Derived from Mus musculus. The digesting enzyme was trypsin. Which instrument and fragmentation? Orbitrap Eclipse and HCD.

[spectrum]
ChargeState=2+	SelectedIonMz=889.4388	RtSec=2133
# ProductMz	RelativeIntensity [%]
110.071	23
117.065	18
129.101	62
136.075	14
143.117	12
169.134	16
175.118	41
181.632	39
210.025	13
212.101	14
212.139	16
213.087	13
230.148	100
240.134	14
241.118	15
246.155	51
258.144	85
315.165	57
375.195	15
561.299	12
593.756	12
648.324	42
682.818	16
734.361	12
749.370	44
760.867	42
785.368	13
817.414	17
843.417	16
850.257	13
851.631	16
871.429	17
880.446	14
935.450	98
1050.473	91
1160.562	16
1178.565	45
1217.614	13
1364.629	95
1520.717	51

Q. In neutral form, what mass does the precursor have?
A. 1776.863 Da, obtained as 2 × (m/z − 1.00728).

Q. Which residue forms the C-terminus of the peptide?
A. Arginine (R)

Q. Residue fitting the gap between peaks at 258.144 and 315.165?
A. gap=57.021; residue=glycine (G); residue mass=57.021

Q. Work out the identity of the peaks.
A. 175.118: y1 +R | 246.155: y2 +A | 375.195: y3 +E | 561.299: y5 +SV | 648.324: y6 +S | 749.370: y7 +T | 935.450: y8 +W | 1050.473: y9 +D | 1178.565: y10 +K | 1364.629: y12 +GE | 682.818: y12++ | 1520.717: y14 +GV | 760.867: y14++ | 817.414: y15++ +L | 258.144: b2 +(cam)-SL | 315.165: b3 +G | 843.417: b8 | 1160.562: y10-H2O | 240.134: b2-H2O | 117.065: a1 | 230.148: a2

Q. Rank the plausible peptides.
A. (cam)-SLGVGEKDWTSSVEAR
Chance of being right: 85%

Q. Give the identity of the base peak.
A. That's a2 at m/z 230.148, in other words the first 2 residues (SL), charge 1+, minus CO.